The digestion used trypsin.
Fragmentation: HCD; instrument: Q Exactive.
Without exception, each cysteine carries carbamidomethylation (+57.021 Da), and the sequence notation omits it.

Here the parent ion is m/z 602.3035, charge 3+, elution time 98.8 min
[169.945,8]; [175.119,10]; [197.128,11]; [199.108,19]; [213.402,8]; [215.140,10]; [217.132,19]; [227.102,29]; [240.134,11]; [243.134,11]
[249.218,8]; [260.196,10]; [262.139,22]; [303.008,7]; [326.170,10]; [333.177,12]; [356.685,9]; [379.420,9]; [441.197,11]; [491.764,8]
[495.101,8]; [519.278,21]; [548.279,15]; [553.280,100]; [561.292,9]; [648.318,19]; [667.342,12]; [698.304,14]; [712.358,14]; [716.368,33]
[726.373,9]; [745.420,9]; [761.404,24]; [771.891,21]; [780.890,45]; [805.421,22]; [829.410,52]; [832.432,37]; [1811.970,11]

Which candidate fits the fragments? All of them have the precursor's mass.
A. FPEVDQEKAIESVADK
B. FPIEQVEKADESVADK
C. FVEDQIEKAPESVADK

Choice A (FPEVDQEKAIESVADK). The counts of b and y ions that match are 9 for A, 6 for B and 5 for C.

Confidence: 99%
Assigned peaks: y15+++ at 553.280, y15++ at 829.410, y14++ at 780.890, y8 at 832.432, y13++ at 716.368, int. PE at 227.102, y7 at 761.404, y2 at 262.139, y14-H2O++ at 771.891, y5 at 519.278, int. PE-CO at 199.108, y6 at 648.318, a2 at 217.132, b6-H2O at 698.304, y3 at 333.177, int. PEVD at 441.197, int. IE at 243.134, int. PEV at 326.170, int. IE-CO at 215.140